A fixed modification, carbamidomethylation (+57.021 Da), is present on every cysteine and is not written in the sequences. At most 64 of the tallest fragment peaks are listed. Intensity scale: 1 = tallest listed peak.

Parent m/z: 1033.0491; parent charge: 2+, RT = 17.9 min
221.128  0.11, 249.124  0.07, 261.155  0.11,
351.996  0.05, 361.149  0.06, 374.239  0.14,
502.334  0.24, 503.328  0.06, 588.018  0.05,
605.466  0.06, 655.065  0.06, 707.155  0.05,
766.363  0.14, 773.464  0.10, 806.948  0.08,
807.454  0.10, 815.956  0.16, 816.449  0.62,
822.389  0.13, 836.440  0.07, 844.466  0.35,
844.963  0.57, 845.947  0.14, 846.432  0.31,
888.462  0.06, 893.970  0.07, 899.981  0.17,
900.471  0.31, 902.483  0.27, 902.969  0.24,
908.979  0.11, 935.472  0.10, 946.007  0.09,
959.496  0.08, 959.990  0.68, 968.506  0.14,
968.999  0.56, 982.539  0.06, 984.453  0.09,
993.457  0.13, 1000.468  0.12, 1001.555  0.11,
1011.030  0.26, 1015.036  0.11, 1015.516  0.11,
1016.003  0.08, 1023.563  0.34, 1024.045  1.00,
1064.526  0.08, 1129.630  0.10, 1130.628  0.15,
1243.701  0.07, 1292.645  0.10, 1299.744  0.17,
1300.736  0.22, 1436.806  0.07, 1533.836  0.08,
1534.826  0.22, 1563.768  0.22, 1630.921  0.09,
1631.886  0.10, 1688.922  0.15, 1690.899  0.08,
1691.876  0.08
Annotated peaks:
- 221.128: a2
- 249.124: b2
- 261.155: y2
- 374.239: y3
- 502.334: y4
- 773.464: y6
- 807.454: y14-H2O(2+)
- 816.449: y14(2+)
- 822.389: b8
- 836.440: y15-NH3(2+)
- 844.963: y15(2+)
- 846.432: b15(2+)
- 893.970: b16-H2O(2+)
- 899.981: y16-H2O(2+)
- 900.471: y16-NH3(2+)
- 902.969: b16(2+)
- 908.979: y16(2+)
- 935.472: b9
- 959.990: b17(2+)
- 982.539: y17(2+)
- 1001.555: y8
- 1024.045: p-H2O(2+)
- 1064.526: b10
- 1130.628: y9
- 1243.701: y10
- 1292.645: b12
- 1300.736: y11
- 1534.826: y13
- 1563.768: b14
- 1631.886: y14
- 1688.922: y15
- 1691.876: b15
Assignment: TFQGPPHGIQ[+0.9840]VERDKLNK [0.98]
Modified residues: deamidation on Q10 | Formula: C91H145N27O28 | Explained intensity: 61% | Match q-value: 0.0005

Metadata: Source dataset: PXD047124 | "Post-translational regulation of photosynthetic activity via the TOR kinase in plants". The sample derives from Nicotiana benthamiana. Recorded for this sample: material: leaf; treatment: vehicle (DMSO). For digestion, trypsin was used. Spectra from Q Exactive, fragmentation method HCD.